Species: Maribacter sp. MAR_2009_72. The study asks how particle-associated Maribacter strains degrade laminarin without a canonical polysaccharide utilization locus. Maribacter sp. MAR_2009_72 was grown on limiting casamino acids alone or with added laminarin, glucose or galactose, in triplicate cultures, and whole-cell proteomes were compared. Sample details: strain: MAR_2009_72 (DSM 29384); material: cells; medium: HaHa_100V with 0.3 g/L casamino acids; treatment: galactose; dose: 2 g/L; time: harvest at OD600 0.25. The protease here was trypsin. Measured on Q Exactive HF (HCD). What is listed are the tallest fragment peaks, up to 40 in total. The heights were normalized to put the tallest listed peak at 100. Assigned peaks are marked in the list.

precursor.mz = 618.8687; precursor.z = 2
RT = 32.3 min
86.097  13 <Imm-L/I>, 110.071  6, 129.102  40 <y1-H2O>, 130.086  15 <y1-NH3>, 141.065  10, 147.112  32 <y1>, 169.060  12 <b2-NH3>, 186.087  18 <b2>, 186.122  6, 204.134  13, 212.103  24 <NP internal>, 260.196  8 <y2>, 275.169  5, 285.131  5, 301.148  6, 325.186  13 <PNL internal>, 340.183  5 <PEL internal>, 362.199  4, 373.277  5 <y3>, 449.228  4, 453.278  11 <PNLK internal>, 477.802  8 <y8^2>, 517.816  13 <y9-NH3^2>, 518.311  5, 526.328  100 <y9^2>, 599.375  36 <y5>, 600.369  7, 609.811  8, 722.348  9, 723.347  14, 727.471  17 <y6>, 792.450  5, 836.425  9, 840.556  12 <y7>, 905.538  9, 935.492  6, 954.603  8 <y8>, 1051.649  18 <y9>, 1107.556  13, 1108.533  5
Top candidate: ANPNLKPELLK
Est. probability: 99%
Chemical formula: C56H97N15O16; Theoretical neutral mass: 1235.7238 Da; Cleavages seen: 8 of 10; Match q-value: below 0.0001; Observed mass: 1235.723 Da; Residues whose order the peaks leave open: A1-N2, P7-E8